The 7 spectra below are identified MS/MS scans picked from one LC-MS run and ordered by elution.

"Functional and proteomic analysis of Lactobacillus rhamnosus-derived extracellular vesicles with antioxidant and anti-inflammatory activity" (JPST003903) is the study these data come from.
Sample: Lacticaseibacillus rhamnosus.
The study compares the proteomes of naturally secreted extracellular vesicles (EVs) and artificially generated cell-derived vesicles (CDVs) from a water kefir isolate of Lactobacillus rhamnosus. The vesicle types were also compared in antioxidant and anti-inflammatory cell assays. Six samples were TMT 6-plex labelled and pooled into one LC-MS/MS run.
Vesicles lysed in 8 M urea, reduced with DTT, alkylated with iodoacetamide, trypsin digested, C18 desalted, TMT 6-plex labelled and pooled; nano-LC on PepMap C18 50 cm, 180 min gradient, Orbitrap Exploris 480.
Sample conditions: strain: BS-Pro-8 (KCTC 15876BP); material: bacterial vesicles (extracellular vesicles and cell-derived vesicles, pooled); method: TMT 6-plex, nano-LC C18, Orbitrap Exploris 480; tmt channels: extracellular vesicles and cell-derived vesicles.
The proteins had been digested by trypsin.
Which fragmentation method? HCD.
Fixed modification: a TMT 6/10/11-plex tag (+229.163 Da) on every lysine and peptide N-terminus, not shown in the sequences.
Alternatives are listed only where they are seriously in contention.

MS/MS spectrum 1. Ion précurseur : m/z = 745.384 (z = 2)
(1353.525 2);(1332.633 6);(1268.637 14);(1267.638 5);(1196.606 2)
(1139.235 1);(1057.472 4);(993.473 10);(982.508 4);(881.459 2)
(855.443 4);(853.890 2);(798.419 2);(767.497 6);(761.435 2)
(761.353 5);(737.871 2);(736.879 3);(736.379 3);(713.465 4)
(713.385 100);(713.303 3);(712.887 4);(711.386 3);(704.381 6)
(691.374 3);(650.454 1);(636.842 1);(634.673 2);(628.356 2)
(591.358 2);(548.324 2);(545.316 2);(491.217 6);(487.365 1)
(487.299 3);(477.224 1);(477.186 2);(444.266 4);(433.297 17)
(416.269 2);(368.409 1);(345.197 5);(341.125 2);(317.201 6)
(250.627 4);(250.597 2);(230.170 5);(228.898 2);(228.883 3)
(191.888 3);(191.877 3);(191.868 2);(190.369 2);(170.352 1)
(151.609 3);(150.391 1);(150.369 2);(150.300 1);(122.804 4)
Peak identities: 433.297 (y2 +GK), 548.324 (y3 +D), 711.386 (y4 +Y), 798.419 (y5 +S), 345.197 (b1 +D), 444.266 (b2 +V), 545.316 (b3 +T), 1057.472 (b7), 881.459 (y6-CH4SO), 982.508 (y7-CH4SO), 993.473 (b7-CH4SO), 317.201 (a1), 416.269 (a2), 713.385 (precursor-CH4SO 2+), 736.379 (precursor-H2O 2+), 230.170 (tag ion), 736.879 (precursor-H2O 2+ iso1)
Assignment: DVTM(+15.99)SYDGK [confident, 99%]
Molecular formula: C58[13C]8H106N12[15N]2O22S
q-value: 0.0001

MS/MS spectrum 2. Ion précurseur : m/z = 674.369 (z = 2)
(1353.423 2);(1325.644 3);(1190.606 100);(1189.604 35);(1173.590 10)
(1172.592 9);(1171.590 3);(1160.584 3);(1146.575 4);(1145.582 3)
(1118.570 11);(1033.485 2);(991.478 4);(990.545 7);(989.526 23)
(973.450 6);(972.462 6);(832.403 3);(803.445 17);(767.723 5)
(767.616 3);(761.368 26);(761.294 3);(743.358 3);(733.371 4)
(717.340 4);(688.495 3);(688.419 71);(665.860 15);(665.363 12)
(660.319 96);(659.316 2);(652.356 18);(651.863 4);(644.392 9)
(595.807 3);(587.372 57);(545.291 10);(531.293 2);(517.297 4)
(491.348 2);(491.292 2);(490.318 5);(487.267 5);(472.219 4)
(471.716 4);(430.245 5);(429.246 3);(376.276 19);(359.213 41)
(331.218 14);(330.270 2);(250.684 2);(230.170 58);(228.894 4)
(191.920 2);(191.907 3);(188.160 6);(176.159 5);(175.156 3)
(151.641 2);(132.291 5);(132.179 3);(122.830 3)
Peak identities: 376.276 (y1 +K), 490.318 (y2 +N), 587.372 (y3 +P), 688.419 (y4 +T), 803.445 (y5 +D), 989.526 (y6 +W), 359.213 (b1 +E), 545.291 (b2 +W), 660.319 (b3 +D), 761.368 (b4 +T), 972.462 (b6 +PN), 743.358 (b4-H2O), 331.218 (a1), 517.297 (a2), 733.371 (a4), 665.363 (precursor-H2O 2+), 665.860 (precursor-NH3 2+), 230.170 (tag ion)
Assignment: EWDTPNK [confident, 99%]
Molecular formula: C55[13C]8H96N12[15N]2O18
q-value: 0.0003

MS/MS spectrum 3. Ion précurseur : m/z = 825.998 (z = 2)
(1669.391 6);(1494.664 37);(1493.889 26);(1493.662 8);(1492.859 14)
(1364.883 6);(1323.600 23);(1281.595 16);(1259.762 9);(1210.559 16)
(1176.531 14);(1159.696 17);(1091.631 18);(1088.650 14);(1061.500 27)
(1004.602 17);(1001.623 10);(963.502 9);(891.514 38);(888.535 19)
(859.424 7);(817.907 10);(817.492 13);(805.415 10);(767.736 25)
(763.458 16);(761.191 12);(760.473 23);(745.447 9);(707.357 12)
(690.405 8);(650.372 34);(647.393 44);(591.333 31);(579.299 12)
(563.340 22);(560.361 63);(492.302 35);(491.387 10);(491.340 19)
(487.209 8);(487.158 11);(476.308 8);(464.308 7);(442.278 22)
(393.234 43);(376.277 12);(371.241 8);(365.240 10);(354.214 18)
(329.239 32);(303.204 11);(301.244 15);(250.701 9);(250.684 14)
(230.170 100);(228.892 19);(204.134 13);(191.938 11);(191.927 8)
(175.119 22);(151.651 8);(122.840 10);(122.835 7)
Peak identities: 376.277 (y1 +K), 560.361 (y3 +PS), 647.393 (y4 +S), 760.473 (y5 +I), 888.535 (y6 +Q), 1001.623 (y7 +L), 1088.650 (y8 +S), 1159.696 (y9 +A), 393.234 (b1 +Y), 492.302 (b2 +V), 563.340 (b3 +A), 650.372 (b4 +S), 763.458 (b5 +L), 891.514 (b6 +Q), 1004.602 (b7 +I), 1091.631 (b8 +S), 745.447 (b5-H2O), 365.240 (a1), 464.308 (a2), 230.170 (tag ion)
Assignment: YVASLQISPSK [confident, 99%]
Molecular formula: C70[13C]8H129N15[15N]2O21
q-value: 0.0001

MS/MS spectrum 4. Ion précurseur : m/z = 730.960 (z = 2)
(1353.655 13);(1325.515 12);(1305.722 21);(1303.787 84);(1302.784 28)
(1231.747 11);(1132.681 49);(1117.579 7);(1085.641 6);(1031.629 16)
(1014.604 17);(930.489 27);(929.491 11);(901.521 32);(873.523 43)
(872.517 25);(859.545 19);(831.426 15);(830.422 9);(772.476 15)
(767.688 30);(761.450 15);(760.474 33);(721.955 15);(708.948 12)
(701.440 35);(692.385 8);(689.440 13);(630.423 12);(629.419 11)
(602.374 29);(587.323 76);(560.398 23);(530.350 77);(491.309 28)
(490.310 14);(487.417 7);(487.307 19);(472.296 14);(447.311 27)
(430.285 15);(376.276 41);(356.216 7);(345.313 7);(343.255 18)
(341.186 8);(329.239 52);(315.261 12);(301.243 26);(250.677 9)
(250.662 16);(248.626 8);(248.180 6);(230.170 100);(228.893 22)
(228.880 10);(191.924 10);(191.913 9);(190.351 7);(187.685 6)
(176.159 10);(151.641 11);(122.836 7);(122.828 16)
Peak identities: 376.276 (y1 +K), 447.311 (y2 +A), 560.398 (y3 +L), 689.440 (y4 +E), 760.474 (y5 +A), 859.545 (y6 +V), 1031.629 (y8 +TA), 1132.681 (y9 +T), 329.239 (b1 +V), 430.285 (b2 +T), 602.374 (b4 +TA), 701.440 (b5 +V), 772.476 (b6 +A), 901.521 (b7 +E), 1014.604 (b8 +L), 1085.641 (b9 +A), 301.243 (a1), 873.523 (a7), 721.955 (precursor-H2O 2+), 230.170 (tag ion)
Assignment: VTTAVAELAK [confident, 99%]
Molecular formula: C60[13C]8H119N13[15N]2O19
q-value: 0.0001

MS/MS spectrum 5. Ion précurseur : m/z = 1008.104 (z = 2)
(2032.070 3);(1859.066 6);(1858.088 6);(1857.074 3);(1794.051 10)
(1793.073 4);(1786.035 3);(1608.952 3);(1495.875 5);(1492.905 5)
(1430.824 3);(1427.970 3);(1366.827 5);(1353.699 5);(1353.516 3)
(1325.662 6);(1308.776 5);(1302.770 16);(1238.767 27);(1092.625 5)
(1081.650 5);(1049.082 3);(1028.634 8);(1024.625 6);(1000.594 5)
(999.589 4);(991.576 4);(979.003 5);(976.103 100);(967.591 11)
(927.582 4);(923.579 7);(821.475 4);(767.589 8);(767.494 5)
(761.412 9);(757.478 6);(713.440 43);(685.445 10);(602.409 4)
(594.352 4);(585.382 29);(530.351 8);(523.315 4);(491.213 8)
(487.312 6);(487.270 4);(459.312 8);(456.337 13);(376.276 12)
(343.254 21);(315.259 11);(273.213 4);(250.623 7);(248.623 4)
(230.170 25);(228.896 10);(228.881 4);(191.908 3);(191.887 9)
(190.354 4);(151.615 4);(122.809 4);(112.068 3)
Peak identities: 376.276 (y1 +K), 523.315 (y2 +M(+15.99)), 594.352 (y3 +A), 821.475 (y5 +NI), 991.576 (y7 +GI), 1092.625 (y8 +T), 1302.770 (y10 +PI), 1430.824 (y11 +Q), 343.254 (b1 +I), 456.337 (b2 +L), 585.382 (b3 +E), 713.440 (b4 +Q), 923.579 (b6 +PI), 1024.625 (b7 +T), 1081.650 (b8 +G), 1308.776 (b10 +IN), 1492.905 (b12 +IA), 459.312 (y2-CH4SO), 530.351 (y3-CH4SO), 757.478 (y5-CH4SO), 927.582 (y7-CH4SO), 1028.634 (y8-CH4SO), 1238.767 (y10-CH4SO), 1366.827 (y11-CH4SO), 1495.875 (y12-CH4SO), 1608.952 (y13-CH4SO), 315.259 (a1), 685.445 (a4), 976.103 (precursor-CH4SO 2+), 999.589 (precursor-NH3 2+), 230.170 (tag ion)
Assignment: ILEQPITGINIAM(+15.99)K [confident, 99%]
Molecular formula: C85[13C]8H161N19[15N]2O25S
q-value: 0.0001

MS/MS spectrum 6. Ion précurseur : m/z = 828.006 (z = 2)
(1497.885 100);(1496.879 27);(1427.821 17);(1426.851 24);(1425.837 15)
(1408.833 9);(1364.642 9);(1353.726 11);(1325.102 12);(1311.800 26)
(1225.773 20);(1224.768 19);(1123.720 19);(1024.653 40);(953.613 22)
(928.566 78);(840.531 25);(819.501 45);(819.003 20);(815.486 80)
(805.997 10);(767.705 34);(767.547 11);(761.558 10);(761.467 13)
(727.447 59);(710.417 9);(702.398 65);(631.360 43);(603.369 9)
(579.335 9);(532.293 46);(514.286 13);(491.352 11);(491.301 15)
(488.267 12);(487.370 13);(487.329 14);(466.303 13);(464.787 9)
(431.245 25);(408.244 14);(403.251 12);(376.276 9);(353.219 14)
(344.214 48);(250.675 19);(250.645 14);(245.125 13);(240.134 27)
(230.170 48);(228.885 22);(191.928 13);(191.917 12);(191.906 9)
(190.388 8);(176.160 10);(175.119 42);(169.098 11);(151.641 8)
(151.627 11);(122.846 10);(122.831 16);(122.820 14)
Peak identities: 175.119 (y1 +R), 727.447 (y7), 840.531 (y8 +I), 953.613 (y9 +L), 1024.653 (y10 +A), 1123.720 (y11 +V), 1224.768 (y12 +T), 1311.800 (y13 +S), 344.214 (b1 +N), 431.245 (b2 +S), 532.293 (b3 +T), 631.360 (b4 +V), 702.398 (b5 +A), 815.486 (b6 +L), 928.566 (b7 +I), 245.125 (y2-NH3), 710.417 (y7-NH3), 514.286 (b3-H2O), 403.251 (a2), 603.369 (a4), 819.003 (precursor-H2O 2+), 819.501 (precursor-NH3 2+), 169.098 (internal-PA), 240.134 (internal-PAA), 353.219 (internal-IPAA), 466.303 (internal-PAAIL), 230.170 (tag ion), 1225.773 (y12 iso1)
Assignment: NSTVALIPAAILSR [confident, 99%]
Molecular formula: C71[13C]4H132N19[15N]O21
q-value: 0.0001

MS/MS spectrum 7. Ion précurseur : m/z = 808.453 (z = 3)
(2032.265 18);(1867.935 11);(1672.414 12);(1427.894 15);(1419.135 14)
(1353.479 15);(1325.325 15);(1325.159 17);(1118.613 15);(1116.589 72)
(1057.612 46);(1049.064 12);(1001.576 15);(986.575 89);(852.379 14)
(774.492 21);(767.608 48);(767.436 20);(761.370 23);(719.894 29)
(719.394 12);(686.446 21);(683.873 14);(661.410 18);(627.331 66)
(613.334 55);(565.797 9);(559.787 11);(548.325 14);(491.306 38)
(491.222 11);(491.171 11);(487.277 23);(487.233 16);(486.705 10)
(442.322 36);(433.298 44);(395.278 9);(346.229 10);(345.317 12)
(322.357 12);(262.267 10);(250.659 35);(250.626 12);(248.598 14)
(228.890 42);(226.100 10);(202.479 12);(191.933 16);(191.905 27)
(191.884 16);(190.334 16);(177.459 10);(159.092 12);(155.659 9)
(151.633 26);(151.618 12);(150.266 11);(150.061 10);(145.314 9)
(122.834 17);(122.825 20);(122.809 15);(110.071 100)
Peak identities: 433.298 (y2 +GK), 548.325 (y3 +D), 661.410 (y4 +L), 774.492 (y5 +L), 986.575 (y7 +PD), 1057.612 (y8 +A), 442.322 (b2 +VI), 686.446 (b4 +PF), 1001.576 (b6 +WE), 1116.589 (b7 +D), 627.331 (b8 2+ +H), 683.873 (b9 2+ +I), 719.394 (b10 2+ +A), 1867.935 (y14-NH3), 110.071 (imm(H)), 159.092 (imm(W))
Assignment: VIPFWEDHIAPDLLDGK [confident, 99%]
Molecular formula: C109[13C]8H177N23[15N]2O30
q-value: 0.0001